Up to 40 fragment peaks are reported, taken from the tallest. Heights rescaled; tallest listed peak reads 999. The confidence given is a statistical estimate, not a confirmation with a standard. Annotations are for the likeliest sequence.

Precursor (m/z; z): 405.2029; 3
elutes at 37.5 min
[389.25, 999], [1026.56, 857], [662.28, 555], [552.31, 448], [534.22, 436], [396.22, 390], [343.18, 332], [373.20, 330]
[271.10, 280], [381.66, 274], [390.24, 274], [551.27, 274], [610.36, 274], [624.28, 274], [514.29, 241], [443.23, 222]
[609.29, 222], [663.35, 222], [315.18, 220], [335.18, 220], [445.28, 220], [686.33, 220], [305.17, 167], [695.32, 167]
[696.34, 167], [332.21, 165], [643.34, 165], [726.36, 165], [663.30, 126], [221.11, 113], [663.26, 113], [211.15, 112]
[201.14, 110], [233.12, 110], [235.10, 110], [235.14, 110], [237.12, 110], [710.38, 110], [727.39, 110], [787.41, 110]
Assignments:
389.25 y3
534.22 b4
552.31 y4
662.28 b5
663.35 y5-NH3
Candidate peptides:
* RFDDQYTLR [90%]
Mods: none
Intensity explained: 26%
Residues the ladder does not order: R1-D4, T7-R9

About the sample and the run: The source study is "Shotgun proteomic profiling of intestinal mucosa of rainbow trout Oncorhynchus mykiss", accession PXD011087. Taxonomy: Oncorhynchus mykiss. Conditions of this sample: material: posterior intestinal mucosa; treatment: mock exposure (sterile tryptic soya broth); time: 3 days post exposure; extract: FASP tryptic digest. Digestion enzyme: trypsin. Instrument: TripleTOF 5600.